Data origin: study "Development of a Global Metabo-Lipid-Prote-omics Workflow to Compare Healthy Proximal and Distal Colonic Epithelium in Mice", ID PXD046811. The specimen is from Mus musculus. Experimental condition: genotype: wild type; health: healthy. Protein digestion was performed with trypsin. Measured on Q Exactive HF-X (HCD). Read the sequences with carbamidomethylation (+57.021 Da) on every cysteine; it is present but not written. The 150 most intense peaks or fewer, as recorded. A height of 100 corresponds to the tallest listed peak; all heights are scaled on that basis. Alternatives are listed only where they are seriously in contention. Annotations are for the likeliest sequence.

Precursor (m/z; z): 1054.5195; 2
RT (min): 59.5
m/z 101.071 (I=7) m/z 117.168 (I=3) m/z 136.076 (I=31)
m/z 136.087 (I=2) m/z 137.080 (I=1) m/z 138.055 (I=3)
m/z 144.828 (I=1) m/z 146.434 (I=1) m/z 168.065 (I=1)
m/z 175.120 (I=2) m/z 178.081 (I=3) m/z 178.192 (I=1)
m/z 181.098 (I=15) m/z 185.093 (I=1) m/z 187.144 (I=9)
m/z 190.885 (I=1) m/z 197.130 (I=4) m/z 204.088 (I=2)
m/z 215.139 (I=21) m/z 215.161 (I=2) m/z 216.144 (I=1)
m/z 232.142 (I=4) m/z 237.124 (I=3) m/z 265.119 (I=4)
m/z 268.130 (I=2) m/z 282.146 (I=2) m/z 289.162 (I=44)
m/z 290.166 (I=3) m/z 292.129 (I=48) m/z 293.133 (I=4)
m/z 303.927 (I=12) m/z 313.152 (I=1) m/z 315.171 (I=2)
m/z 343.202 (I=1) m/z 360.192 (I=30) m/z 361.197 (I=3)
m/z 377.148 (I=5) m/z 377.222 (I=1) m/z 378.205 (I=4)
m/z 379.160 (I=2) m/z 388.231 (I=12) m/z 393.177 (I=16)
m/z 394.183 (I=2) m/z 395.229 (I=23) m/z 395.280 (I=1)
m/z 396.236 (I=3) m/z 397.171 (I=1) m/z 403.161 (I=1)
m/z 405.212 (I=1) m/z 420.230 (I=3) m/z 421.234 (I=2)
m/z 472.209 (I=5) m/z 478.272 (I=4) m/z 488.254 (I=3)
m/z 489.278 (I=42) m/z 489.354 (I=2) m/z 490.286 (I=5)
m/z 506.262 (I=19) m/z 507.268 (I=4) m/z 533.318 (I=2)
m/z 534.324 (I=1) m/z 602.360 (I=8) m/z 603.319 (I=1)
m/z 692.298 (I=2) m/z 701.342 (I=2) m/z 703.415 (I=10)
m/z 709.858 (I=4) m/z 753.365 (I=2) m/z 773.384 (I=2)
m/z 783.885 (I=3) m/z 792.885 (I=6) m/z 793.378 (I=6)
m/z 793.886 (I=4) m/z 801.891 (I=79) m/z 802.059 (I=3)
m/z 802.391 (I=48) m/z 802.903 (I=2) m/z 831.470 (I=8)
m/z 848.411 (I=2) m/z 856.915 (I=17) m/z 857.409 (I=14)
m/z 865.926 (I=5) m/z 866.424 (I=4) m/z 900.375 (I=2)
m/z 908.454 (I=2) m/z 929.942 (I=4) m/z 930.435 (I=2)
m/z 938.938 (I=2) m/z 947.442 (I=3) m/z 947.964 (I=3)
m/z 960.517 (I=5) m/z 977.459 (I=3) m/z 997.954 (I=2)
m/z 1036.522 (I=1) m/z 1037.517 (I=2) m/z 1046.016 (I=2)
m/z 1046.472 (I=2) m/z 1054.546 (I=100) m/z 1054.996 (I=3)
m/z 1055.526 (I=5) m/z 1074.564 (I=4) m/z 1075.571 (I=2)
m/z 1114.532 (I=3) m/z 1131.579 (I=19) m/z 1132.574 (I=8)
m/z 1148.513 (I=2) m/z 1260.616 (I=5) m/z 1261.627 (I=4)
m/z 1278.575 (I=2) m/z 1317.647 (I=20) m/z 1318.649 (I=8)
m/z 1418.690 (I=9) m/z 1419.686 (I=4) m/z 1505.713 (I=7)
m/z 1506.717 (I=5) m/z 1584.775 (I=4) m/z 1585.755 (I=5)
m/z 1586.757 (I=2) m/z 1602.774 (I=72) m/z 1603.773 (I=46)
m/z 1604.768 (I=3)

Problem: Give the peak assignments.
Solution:
175.120: y1+
232.142: y2+
289.162: y3+
388.231: y4+
489.278: y5+
602.360: y6+
703.415: y7+
831.470: y8+
960.517: y9+
1074.564: y10+
1131.579: y11+
1260.616: y12+
1317.647: y13+
1418.690: y14+
709.858: y14++
1505.713: y15+
753.365: y15++
1602.774: y16+
801.891: y16++
865.926: y17++
947.442: y18++
215.139: b2+
378.205: b3+
506.262: b4+
603.319: b5+
848.411: b8+
977.459: b9+
1148.513: b11+
1114.532: y11-NH3+
701.342: y14-NH3++
1584.775: y16-H2O+
1585.755: y16-NH3+
792.885: y16-H2O++
856.915: y17-H2O++
938.938: y18-NH3++
197.130: b2-H2O+
360.192: b3-H2O+
488.254: b4-H2O+
773.384: b7-H2O+
187.144: a2+
1046.016: precursor-NH3++
185.093: PS internal
237.124: TY-CO internal
265.119: TY internal
292.129: YQ internal
313.152: QPS internal
393.177: TYQ internal
101.071: Q immonium
136.076: Y immonium
137.080: Y immonium iso1
216.144: b2+ iso1
290.166: y3+ iso1
293.133: YQ internal iso1
361.197: b3-H2O+ iso1
394.183: TYQ internal iso1
490.286: y5+ iso1
507.268: b4+ iso1
802.391: y16++ iso1
866.424: y17++ iso1
1075.571: y10+ iso1
1132.574: y11+ iso1
1261.627: y12+ iso1
1318.649: y13+ iso1
1419.686: y14+ iso1
1506.717: y15+ iso1
1586.757: y16-NH3+ iso1
1603.773: y16+ iso1
1604.768: y16+ iso2

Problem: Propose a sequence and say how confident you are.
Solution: ITYQPSTGEGNEQTITVGGR
How sure: very strong, 99%

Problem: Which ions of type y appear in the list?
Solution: y1, y2, y3, y4, y5, y6, y7, y8, y9, y10, y11, y12, y13, y14, y15, y16, y17 and y18.

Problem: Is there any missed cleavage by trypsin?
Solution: There are none.

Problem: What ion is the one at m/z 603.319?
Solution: Peak at m/z 603.319, assigned b5+: the first 5 residues (ITYQP), charge 1+.